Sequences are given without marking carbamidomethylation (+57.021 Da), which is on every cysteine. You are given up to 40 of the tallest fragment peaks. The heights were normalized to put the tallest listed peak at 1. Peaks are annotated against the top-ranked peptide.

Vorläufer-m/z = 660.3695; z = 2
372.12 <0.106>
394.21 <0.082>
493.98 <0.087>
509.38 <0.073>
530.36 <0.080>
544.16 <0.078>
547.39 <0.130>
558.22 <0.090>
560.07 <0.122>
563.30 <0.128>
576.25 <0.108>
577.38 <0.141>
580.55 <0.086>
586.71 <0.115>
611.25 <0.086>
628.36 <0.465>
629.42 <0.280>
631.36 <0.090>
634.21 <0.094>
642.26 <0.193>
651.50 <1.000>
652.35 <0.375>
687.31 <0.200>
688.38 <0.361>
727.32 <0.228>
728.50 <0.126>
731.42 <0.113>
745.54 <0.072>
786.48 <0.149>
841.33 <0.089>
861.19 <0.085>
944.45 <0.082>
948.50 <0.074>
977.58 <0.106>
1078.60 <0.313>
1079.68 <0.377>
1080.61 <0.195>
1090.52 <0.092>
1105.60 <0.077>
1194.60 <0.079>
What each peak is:
- y6, 628.36
- y7 +V, 727.32
- y9 +SY, 977.58
- y10 +T, 1078.60
- b5-17, 576.25
- b7-18, 731.42
- p-18^2, 651.50
- y7+i, 728.50
First choice: QLTSYVGSVRPL [likely]
Neutral mass: 1318.724 Da

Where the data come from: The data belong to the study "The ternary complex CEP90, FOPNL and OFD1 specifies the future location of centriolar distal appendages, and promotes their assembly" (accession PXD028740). The origin of the sample is Homo sapiens. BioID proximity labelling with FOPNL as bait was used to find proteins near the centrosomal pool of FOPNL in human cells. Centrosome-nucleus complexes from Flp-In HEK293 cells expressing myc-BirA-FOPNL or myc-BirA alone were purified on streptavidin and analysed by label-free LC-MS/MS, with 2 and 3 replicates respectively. Sample details: strain: HEK293 Flp-In T-REx; material: centrosome-nucleus complexes; extract: streptavidin pull-down (BioID). The protease here was trypsin. The measurements used Orbitrap Fusion as the mass spectrometer and CID for fragmentation. Fragment m/z values are accurate only to about 0.5.